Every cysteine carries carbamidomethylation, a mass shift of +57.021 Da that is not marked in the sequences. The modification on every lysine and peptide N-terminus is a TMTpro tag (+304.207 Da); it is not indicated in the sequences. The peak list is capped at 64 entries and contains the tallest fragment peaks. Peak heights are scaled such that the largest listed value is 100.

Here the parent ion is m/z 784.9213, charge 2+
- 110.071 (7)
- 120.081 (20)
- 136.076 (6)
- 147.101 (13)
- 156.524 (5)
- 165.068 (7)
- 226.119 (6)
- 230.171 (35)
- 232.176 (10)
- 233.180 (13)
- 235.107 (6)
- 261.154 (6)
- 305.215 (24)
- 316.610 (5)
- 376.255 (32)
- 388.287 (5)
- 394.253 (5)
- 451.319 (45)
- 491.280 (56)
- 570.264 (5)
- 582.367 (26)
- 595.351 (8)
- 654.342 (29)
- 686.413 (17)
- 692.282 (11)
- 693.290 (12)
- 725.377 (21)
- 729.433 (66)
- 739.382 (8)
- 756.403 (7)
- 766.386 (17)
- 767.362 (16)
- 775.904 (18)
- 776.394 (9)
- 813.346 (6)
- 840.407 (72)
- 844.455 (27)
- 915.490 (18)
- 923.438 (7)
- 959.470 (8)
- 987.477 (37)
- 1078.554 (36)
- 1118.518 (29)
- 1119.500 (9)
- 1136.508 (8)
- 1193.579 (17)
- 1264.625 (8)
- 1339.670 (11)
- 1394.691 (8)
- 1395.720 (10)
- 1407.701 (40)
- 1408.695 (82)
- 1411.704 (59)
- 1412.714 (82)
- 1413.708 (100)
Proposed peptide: ADYADFMK
Match confidence: 99%
Other candidates: none
Modifications: only the fixed ones
Error: +5.0 ppm
Intensity explained: 48%
Backbone bonds with an ion: 7 of 7
From protein: Nebulin (NEB, P20929)
Protein's organism: Homo sapiens
Precursor neutral mass: 1567.828 Da
Order not shown by the fragments: none
Assigned peaks: 840.407 b5 | 729.433 y3 | 491.280 b2 | 451.319 y1 | 987.477 b6 | 1078.554 y6 | 376.255 b1 | 654.342 b3 | 1118.518 b7 | 844.455 y4 | 582.367 y2 | 305.215 whole tag | 725.377 b4 | 120.081 imm(F) | 915.490 y5 | 775.904 prec-H2O 2+ | 1193.579 y7 | 776.394 prec-NH3 2+ | 959.470 a6 | 235.107 int. YA | 136.076 imm(Y)

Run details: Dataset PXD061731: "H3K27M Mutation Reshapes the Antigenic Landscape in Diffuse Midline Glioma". Species sampled: Homo sapiens. Recorded for this sample: strain: BT245; material: cells; genotype: H3K27M mutant (parental); health: diffuse midline glioma, H3K27-altered; treatment: untreated; medium: tumour stem medium; extract: HLA class I immunoprecipitation (W6/32). Proteins were subjected to digestion with trypsin. Mass spectrometer: Orbitrap Exploris 480. Fragmentation method: HCD.